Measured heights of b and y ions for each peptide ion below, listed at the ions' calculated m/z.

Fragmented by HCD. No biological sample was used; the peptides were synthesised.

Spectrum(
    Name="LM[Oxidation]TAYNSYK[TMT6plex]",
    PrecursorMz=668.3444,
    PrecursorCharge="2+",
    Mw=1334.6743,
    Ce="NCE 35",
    peak_list={261.127: (0.49, "b2"), 362.174: (0.31, "b3"), 376.276: (1.00, "y1"), 433.212: (0.07, "b4"), 539.339: (0.52, "y2"), 626.371: (0.69, "y3"), 740.414: (0.76, "y4"), 903.477: (0.61, "y5"), 974.514: (0.20, "y6"), 1075.562: (0.28, "y7")}
)

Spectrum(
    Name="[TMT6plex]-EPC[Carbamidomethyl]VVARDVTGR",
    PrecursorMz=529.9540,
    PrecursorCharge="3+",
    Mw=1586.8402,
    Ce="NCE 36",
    peak_list={175.119: (0.38, "y1"), 232.140: (0.05, "y2"), 333.188: (0.08, "y3"), 352.196: (0.02, "y6^2+"), 359.213: (0.44, "b1"), 387.714: (0.03, "y7^2+"), 432.257: (0.40, "y4"), 437.249: (0.03, "y8^2+"), 486.783: (0.05, "y9^2+"), 521.289: (0.12, "b7^2+"), 547.283: (0.26, "y5"), 566.798: (0.03, "y10^2+"), 578.803: (0.43, "b8^2+"), 615.325: (1.00, "y11^2+"), 616.296: (0.53, "b3"), 628.337: (0.10, "b9^2+"), 678.861: (0.13, "b10^2+"), 707.372: (0.23, "b11^2+"), 715.365: (0.74, "b4"), 774.422: (0.02, "y7"), 814.433: (0.12, "b5"), 873.490: (0.01, "y8"), 885.470: (0.05, "b6")}
)

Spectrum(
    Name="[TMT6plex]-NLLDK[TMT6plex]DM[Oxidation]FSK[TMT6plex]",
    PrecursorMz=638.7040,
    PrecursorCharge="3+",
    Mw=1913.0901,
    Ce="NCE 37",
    peak_list={344.213: (0.44, "b1"), 376.276: (0.30, "y1"), 457.297: (0.33, "b2"), 463.308: (0.24, "y2"), 521.837: (0.10, "b5^2+"), 570.381: (0.19, "b3"), 579.350: (1.00, "b6^2+"), 610.376: (0.23, "y3"), 615.352: (0.14, "y6^2+"), 652.868: (0.03, "b7^2+"), 672.865: (0.03, "y7^2+"), 685.408: (0.73, "b4"), 729.407: (0.05, "y8^2+"), 757.412: (0.08, "y4"), 769.918: (0.04, "b9^2+"), 785.949: (0.03, "y9^2+"), 1157.693: (0.05, "b6"), 1538.829: (0.16, "b9")}
)

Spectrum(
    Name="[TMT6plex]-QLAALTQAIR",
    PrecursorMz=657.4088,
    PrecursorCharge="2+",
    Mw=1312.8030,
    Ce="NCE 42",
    peak_list={175.119: (0.97, "y1"), 288.203: (0.10, "y2"), 358.229: (1.00, "b1"), 359.240: (0.19, "y3"), 471.313: (0.35, "b2"), 487.299: (0.06, "y4"), 542.350: (0.41, "b3"), 588.346: (0.06, "y5"), 613.387: (0.63, "b4"), 701.430: (0.06, "y6"), 726.471: (0.29, "b5"), 772.468: (0.10, "y7"), 827.519: (0.11, "b6"), 843.505: (0.19, "y8"), 955.577: (0.06, "b7"), 956.589: (0.22, "y9"), 1026.615: (0.04, "b8")}
)

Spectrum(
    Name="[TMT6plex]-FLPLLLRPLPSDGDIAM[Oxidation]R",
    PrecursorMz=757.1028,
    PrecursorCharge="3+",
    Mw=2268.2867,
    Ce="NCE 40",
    peak_list={175.119: (0.53, "y1"), 377.239: (0.89, "b1"), 490.323: (0.89, "b2"), 506.276: (0.10, "y4"), 541.868: (0.23, "b7^2+"), 587.375: (0.06, "b3"), 590.394: (0.02, "b8^2+"), 646.936: (0.11, "b9^2+"), 678.324: (0.05, "y6"), 700.460: (0.58, "b4"), 738.979: (0.03, "b11^2+"), 796.492: (0.39, "b12^2+"), 813.544: (0.42, "b5"), 825.003: (0.04, "b13^2+"), 880.383: (0.02, "y8"), 882.516: (1.00, "b14^2+"), 890.493: (0.01, "y16^2+"), 926.628: (0.14, "b6"), 939.059: (0.11, "b15^2+"), 974.577: (0.11, "b16^2+"), 977.436: (0.04, "y9"), 1048.095: (0.01, "b17^2+"), 1082.729: (0.02, "b7"), 1187.573: (0.03, "y11"), 1292.866: (0.02, "b9"), 1764.026: (0.01, "b14")}
)

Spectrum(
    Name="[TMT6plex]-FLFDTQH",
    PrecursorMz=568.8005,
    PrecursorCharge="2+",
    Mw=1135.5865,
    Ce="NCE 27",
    peak_list={156.077: (1.00, "y1"), 284.135: (0.04, "y2"), 377.239: (0.03, "b1"), 385.183: (0.17, "y3"), 490.323: (0.07, "b2"), 500.210: (0.02, "y4"), 637.391: (0.09, "b3"), 752.418: (0.40, "b4"), 853.466: (0.20, "b5"), 981.524: (0.61, "b6")}
)

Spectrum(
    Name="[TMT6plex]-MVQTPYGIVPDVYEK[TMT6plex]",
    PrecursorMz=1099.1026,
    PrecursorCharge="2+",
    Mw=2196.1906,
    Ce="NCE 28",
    peak_list={361.211: (0.25, "b1"), 376.276: (0.25, "y1"), 460.279: (0.34, "b2"), 505.318: (0.12, "y2"), 588.338: (0.48, "b3"), 668.382: (0.13, "y3"), 689.385: (1.00, "b4"), 767.450: (0.30, "y4"), 949.501: (0.15, "b6"), 979.530: (0.92, "y6"), 1006.523: (0.07, "b7"), 1078.598: (0.27, "y7"), 1119.607: (0.24, "b8"), 1191.682: (0.04, "y8"), 1218.675: (0.51, "b9"), 1248.704: (0.11, "y9"), 1430.755: (0.19, "b11"), 1508.820: (0.70, "y11"), 1609.867: (0.09, "y12")}
)

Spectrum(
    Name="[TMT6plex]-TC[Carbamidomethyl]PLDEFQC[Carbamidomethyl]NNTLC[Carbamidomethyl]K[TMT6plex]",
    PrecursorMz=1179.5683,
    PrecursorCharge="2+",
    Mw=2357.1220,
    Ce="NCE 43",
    peak_list={331.218: (0.90, "b1"), 376.276: (0.70, "y1"), 491.249: (1.00, "b2"), 536.306: (0.72, "y2"), 588.301: (0.13, "b3"), 649.390: (0.33, "y3"), 701.385: (0.20, "b4"), 750.438: (0.15, "y4"), 816.412: (1.00, "b5"), 864.481: (0.12, "y5"), 945.455: (0.43, "b6"), 978.524: (0.05, "y6"), 1092.523: (0.08, "b7"), 1138.555: (0.05, "y7"), 1220.582: (0.07, "b8")}
)

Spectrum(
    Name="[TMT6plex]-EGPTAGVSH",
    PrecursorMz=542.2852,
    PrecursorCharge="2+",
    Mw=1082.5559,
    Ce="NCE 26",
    peak_list={156.077: (1.00, "y1"), 243.109: (0.89, "y2"), 342.177: (0.04, "y3"), 359.213: (0.06, "b1"), 399.199: (0.09, "y4"), 416.234: (0.04, "b2"), 470.236: (0.06, "y5"), 614.335: (0.07, "b4"), 685.372: (0.09, "b5"), 725.358: (0.03, "y8"), 742.393: (0.29, "b6"), 841.462: (0.87, "b7"), 928.494: (0.87, "b8")}
)

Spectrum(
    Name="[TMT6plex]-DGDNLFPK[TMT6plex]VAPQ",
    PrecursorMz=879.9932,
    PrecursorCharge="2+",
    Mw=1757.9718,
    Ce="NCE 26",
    peak_list={244.129: (0.06, "y2"), 315.166: (0.02, "y3"), 345.197: (0.04, "b1"), 517.246: (0.16, "b3"), 631.289: (0.03, "b4"), 673.379: (0.12, "b8^2+"), 722.914: (0.39, "b9^2+"), 744.373: (0.08, "b5"), 758.432: (1.00, "b10^2+"), 806.959: (0.05, "b11^2+"), 868.545: (0.25, "y6"), 891.441: (0.25, "b6"), 1015.614: (0.06, "y7"), 1128.698: (0.02, "y8"), 1242.741: (0.11, "y9"), 1414.789: (0.04, "y11"), 1444.820: (0.03, "b9"), 1515.857: (0.05, "b10")}
)